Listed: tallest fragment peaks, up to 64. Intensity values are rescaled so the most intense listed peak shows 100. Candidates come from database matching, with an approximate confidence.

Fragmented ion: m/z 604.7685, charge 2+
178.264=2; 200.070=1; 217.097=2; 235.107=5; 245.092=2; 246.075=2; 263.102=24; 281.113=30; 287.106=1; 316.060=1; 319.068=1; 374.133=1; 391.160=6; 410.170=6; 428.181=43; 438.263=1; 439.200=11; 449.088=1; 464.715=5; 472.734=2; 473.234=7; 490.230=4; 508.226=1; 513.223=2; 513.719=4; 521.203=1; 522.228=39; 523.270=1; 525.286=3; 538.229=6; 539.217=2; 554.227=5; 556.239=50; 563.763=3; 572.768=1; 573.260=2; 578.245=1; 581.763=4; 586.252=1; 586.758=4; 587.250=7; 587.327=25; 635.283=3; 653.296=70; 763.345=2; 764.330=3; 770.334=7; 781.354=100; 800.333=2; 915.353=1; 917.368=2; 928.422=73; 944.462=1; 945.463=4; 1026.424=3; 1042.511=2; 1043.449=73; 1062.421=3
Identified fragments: 281.113 = y2+; 428.181 = y3+; 556.239 = y4+; 770.334 = y6+; 917.368 = y7+; 439.200 = b3+; 554.227 = b4+; 653.296 = b5+; 781.354 = b6+; 928.422 = b7+; 464.715 = b7++; 1043.449 = b8+; 522.228 = b8++; 263.102 = y2-H2O+; 410.170 = y3-H2O+; 538.229 = y4-H2O+; 539.217 = y4-NH3+; 1062.421 = y8-H2O+; 490.230 = b4-CH4SO+; 635.283 = b5-H2O+; 763.345 = b6-H2O+; 764.330 = b6-NH3+; 1026.424 = b8-NH3+; 513.223 = b8-H2O++; 513.719 = b8-NH3++; 572.768 = prec-CH4SO++; 391.160 = int(QFD)
Top candidate: KYM[+15.9949]DVQFDF (very strong, 99%)
Modifications: oxidation on M3
Calculated mass: 1207.5220 Da
Error: +0.4 ppm
Share of listed intensity explained: 86%
Source protein: Unconventional myosin-Ic (MYO1C, O00159)
Location: 200-208
Neutral mass: 1207.522 Da
Residues whose order the peaks leave open: K1-Y2

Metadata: The analysed material came from Homo sapiens. Tissue lysed in CHAPS buffer; HLA-I (W6/32) and HLA-II (Tü39/L243) immunoaffinity purification, TFA elution, ultrafiltration; some ZipTip C18 desalted, others direct injection; label-free DDA on Orbitrap Fusion Lumos. Digestion: none; peptides measured without protease treatment. Note that the data were acquired on Orbitrap Fusion Lumos with CID fragmentation.